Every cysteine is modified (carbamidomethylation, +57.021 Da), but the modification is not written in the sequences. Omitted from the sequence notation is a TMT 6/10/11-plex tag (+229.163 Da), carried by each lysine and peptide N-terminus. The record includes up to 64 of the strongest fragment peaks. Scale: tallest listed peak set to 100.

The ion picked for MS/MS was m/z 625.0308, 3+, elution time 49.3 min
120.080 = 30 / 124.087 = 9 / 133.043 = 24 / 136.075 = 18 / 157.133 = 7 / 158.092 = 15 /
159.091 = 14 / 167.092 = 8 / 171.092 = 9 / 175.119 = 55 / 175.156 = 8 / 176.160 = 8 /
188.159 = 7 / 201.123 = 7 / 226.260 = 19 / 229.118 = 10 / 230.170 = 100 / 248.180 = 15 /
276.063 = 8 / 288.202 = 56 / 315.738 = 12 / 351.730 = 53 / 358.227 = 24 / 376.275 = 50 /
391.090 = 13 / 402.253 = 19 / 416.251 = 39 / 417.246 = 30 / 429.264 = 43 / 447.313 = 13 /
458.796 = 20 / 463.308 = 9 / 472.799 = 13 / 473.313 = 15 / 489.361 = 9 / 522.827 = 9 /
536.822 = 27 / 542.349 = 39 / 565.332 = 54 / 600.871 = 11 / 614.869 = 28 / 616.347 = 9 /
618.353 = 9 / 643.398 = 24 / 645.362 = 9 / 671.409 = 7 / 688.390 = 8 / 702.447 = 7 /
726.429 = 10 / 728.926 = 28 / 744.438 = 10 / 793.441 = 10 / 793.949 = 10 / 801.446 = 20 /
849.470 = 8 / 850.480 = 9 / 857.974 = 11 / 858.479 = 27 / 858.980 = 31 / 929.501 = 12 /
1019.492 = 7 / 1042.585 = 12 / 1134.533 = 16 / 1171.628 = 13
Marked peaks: 175.119 is y1 | 288.202 is y2 | 417.246 is y3 | 645.362 is y5 | 801.446 is y7 | 929.501 is y8 | 1042.585 is y9 | 1171.628 is y10 | 702.447 is b2 | 351.730 is b2(2+) | 416.251 is b3(2+) | 472.799 is b4(2+) | 536.822 is b5(2+) | 565.332 is b6(2+) | 614.869 is b7(2+) | 671.409 is b8(2+) | 728.926 is b9(2+) | 793.441 is b10(2+) | 158.092 is y1-NH3 | 230.170 is whole tag | 793.949 is b10(2+)+i
Suggested sequence: KDEIQGVIDEIR (prob. 0.99)
Precursor mass error: -0.9 ppm
Matched intensity: 47%
Bond coverage: 10 of 11
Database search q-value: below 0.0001
Taxon: Homo sapiens
Measured neutral mass: 1872.071 Da
Order taken from the database: K1-D2

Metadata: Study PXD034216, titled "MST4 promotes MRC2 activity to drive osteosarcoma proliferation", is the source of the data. Sample: Homo sapiens. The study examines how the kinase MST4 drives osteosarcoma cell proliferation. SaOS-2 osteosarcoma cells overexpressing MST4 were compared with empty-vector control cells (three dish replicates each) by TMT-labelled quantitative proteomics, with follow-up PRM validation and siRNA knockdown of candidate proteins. Recorded for this sample: strain: SaOS-2; material: osteosarcoma cells; tmt mix: MST4 overexpression and empty vector control, three replicates each. The protease here was trypsin. Fragmentation by HCD; spectra measured on Orbitrap Fusion.